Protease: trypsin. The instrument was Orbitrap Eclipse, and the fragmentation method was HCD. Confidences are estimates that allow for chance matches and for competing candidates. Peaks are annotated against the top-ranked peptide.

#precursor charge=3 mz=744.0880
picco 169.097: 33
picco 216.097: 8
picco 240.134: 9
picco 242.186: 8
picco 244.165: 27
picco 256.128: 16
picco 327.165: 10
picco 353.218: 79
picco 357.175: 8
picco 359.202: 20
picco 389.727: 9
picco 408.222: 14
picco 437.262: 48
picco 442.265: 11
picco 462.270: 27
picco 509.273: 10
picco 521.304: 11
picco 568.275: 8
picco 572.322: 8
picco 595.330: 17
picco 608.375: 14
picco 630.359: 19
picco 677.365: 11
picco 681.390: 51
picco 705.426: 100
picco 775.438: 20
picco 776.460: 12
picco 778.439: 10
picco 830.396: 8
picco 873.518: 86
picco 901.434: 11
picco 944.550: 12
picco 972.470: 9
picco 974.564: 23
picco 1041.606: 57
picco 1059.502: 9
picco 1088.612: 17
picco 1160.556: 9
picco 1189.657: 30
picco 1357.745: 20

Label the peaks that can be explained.
705.426: y7+ | 873.518: y9+ | 353.218: y7++ | 1041.606: y11+ | 681.390: b7+ | 437.262: y9++ | 169.097: PA internal | 1189.657: b12+ | 462.270: PPPAV internal | 244.165: y2+ | 974.564: b10+ | 775.438: y16++ | 1357.745: b14+ | 595.330: b12++ | 1088.612: b11+ | 608.375: y6+ | 408.222: PPVN internal | 944.550: y10+ | 776.460: y8+ | 442.265: b4+ | 521.304: y11++ | 509.273: PPVNT internal | 778.439: b8+ | 389.727: b8++ | 240.134: PAA internal | 242.186: b2+ | 216.097: NT internal

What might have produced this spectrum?
LKAEPAAPPVNTPAPAPPPAVPK [0.99]

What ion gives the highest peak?
What appears at m/z 705.426 is y7+, namely the last 7 residues (PPPAVPK), charge 1+.

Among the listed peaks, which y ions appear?
y2, y6, y7, y8, y9, y10, y11 and y16.

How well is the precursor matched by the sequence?
The computed m/z is 744.0913; the error is therefore -4.5 ppm.